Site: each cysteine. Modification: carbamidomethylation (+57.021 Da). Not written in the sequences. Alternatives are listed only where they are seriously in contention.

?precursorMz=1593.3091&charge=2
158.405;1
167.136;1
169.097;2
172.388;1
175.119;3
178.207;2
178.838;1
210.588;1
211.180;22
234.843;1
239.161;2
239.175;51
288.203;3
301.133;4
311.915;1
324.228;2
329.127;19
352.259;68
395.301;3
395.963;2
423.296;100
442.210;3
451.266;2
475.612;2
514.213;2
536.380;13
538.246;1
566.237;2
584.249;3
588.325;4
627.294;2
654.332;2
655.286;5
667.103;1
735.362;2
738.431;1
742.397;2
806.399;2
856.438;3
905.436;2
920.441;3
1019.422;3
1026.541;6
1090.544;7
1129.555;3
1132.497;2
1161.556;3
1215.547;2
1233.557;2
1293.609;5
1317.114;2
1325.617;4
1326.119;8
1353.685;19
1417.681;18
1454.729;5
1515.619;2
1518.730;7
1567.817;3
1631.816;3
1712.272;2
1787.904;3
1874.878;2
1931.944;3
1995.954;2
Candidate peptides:
* [+26.0157]-VLIALPACPSAAGSGYLTPTEGINAM[+15.9949]HYLR	0.90
Precursor error: -0.4 ppm; Share of listed intensity explained: 86%; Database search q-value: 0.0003; Protein's organism: Flavobacterium johnsoniae
Labelled peaks: 175.119 = y1 | 288.203 = y2 | 451.266 = y3 | 588.325 = y4 | 735.362 = y5 | 806.399 = y6 | 920.441 = y7 | 1090.544 = y9 | 1417.681 = y12 | 1518.730 = y13 | 1631.816 = y14 | 1995.954 = y18 | 1161.556 = y22++ | 1325.617 = y25++ | 239.175 = b2 | 352.259 = b3 | 423.296 = b4 | 536.380 = b5 | 742.397 = y6-CH4SO | 856.438 = y7-CH4SO | 1026.541 = y9-CH4SO | 1353.685 = y12-CH4SO | 1454.729 = y13-CH4SO | 1567.817 = y14-CH4SO | 1787.904 = y16-CH4SO | 1129.555 = y22-CH4SO++ | 1317.114 = y25-NH3++ | 211.180 = a2 | 395.301 = a4 | 169.097 = internal PA | 329.127 = internal PAC | 442.210 = internal LPAC | 584.249 = internal PACPSA | 1326.119 = y25++ M+1

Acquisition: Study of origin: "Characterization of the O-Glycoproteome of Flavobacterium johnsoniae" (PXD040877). The biological material was derived from Flavobacterium johnsoniae UW101. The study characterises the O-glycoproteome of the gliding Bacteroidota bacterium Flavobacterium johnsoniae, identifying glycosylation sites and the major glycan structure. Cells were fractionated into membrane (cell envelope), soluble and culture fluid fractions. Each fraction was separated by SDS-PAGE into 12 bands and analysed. Enzyme: trypsin. The mass spectrometer used for acquisition was Orbitrap Fusion Lumos.